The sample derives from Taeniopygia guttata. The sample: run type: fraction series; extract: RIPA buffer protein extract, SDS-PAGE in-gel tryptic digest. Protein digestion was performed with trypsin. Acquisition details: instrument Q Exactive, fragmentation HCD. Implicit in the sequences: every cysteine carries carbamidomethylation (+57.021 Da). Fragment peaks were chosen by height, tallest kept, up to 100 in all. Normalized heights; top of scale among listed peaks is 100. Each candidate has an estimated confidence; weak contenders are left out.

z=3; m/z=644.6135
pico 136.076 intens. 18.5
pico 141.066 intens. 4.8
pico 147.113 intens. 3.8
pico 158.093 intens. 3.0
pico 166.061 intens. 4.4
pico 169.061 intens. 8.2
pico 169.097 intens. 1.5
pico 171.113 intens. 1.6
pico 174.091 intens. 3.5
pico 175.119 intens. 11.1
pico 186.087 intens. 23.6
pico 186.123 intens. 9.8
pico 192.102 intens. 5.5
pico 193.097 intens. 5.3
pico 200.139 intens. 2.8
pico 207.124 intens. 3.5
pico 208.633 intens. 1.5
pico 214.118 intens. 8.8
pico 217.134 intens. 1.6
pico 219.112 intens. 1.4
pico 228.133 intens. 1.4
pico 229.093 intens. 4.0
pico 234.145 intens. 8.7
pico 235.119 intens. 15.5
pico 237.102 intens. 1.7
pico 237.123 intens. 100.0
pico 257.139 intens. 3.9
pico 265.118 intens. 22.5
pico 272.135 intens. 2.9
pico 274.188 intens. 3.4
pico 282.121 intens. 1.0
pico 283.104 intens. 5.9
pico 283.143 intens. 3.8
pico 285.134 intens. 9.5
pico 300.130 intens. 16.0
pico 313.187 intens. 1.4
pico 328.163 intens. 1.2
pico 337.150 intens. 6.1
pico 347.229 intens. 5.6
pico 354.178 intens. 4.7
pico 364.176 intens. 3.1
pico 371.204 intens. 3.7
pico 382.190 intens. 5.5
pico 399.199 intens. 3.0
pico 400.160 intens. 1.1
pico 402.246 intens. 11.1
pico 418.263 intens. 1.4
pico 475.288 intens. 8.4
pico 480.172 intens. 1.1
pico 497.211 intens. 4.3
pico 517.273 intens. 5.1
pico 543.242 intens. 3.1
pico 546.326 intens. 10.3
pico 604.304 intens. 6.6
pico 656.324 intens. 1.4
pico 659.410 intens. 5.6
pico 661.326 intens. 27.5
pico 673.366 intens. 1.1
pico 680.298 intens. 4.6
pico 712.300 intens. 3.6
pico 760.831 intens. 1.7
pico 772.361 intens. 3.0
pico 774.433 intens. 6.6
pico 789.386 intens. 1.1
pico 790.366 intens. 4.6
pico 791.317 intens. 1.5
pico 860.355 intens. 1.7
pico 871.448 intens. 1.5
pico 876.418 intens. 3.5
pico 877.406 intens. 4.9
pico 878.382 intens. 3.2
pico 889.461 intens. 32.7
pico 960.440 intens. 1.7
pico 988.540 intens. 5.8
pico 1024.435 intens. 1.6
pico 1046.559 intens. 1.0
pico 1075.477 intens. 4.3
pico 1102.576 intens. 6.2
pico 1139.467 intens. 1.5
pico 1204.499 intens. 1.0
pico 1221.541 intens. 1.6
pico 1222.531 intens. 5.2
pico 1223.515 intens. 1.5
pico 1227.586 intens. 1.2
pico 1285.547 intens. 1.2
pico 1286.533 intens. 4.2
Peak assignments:
175.119,y1 +R
274.188,y2 +V
402.246,y3 +Q
517.273,y4 +D
604.304,y5 +S
661.326,y6 +G
790.366,y7 +Q(deam)
877.406,y8 +S
1024.435,y9 +M(ox)
1139.467,y10 +D
1286.533,y11 +F
712.300,y12(2+) +H
760.831,y13(2+) +P
265.118,b2 +TY
158.093,y1-NH3
772.361,y7-H2O
960.440,y9-CH4SO
1222.531,y11-CH4SO
680.298,y12-CH4SO(2+)
237.123,a2
200.139,internal QV-CO
207.124,internal PH-CO
228.133,internal QV
235.119,internal PH
257.139,internal HF-CO
285.134,internal HF
382.190,internal FPH
400.160,internal HFD
497.211,internal PHFD
136.076,Y immonium
Peptide call: TYFPHFDM(ox)SQ(deam)GSDQVR
Confidence: 0.95
Mods: oxidation on M8 and deamidation on Q10
Calculated mass: 1930.8156 Da
Mass error: +1.6 ppm
Explained intensity: 52%
Cleavages seen: 14 of 15
Source protein: Hemoglobin alpha, subunit D (HBAD, A0A674HCY7)
Position in protein: 41-56
Species: Taeniopygia guttata